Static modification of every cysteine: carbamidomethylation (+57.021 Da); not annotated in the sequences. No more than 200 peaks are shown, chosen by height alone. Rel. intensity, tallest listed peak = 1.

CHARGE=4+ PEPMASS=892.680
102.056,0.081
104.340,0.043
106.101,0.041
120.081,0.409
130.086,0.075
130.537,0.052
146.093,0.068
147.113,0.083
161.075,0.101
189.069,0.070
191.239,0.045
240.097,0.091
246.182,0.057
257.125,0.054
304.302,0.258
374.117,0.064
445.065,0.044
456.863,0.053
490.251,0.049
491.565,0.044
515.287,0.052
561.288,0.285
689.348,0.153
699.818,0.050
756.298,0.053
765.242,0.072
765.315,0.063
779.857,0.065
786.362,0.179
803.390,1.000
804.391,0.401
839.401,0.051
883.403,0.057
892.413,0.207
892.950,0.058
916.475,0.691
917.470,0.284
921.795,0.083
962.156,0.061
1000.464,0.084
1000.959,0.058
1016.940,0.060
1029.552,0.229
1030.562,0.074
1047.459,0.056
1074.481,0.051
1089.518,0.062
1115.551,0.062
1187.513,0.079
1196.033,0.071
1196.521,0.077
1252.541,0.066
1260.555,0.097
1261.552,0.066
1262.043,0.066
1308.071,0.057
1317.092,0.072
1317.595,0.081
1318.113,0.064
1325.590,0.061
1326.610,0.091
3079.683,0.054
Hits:
1. MSVRGMEGSLERENKSNLEEDFLLNQADEVK, highly likely
Chemical formula: C148H243N43O55S2; Calculated mass: 3566.6981 Da; Backbone bonds with an ion: 8 of 30; Taxon: Homo sapiens; Stretches of unproven order: M1-F22, D28-E29
Assigned peaks: y7 (803.39) | y8 (916.48) | immonium F (120.08) | y7 13C (804.39) | y5 (561.29) | y8 13C (917.47) | y9 (1029.55) | y7-NH3 (786.36) | y6 (689.35) | internal GM-CO (161.08) | y1 (147.11) | immonium E (102.06) | y1-NH3 (130.09) | y9 13C (1030.56) | internal GM (189.07) | b14-H2O 2+ (779.86) | b23-NH3 2+ (1318.11) | internal EED (374.12) | y2 (246.18) | y9 2+ (515.29) | y4 (490.25)

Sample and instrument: This sample is of Homo sapiens origin. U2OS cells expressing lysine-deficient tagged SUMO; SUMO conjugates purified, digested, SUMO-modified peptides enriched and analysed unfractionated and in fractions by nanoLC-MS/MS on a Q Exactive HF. Experimental condition: strain: U2OS; material: cells; method: Q Exactive HF; fraction: F2. Peptide fragmentation: HCD.